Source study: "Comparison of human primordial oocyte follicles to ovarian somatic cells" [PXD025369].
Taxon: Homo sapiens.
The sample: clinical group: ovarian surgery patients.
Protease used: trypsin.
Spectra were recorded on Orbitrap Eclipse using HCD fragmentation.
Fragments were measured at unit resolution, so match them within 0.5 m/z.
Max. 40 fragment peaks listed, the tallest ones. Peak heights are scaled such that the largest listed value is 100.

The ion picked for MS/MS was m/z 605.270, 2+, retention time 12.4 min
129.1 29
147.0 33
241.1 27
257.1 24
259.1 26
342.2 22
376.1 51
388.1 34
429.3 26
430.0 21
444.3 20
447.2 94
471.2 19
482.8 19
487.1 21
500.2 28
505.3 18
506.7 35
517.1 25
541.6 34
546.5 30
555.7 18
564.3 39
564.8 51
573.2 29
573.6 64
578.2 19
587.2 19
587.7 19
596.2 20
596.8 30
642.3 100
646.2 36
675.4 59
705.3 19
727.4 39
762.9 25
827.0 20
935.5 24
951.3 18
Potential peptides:
1. EEEM[Oxidation]EVATQK, 99%
Calculated monoisotopic mass: 1208.5231 Da; Protein: Serine/threonine-protein kinase MRCK beta (CDC42BPB, Q9Y5S2); Taxon: Homo sapiens; Order taken from the database: none
Ions assigned: 147.0 y1 | 376.1 y3 | 447.2 y4 | 546.5 y5 | 675.4 y6 | 951.3 y8 | 259.1 b2 | 388.1 b3 | 935.5 b8 | 129.1 y1-H2O | 257.1 y2-H2O | 429.3 y4-H2O | 241.1 b2-H2O | 517.1 b4-H2O | 646.2 b5-H2O | 596.2 p-H2O 2+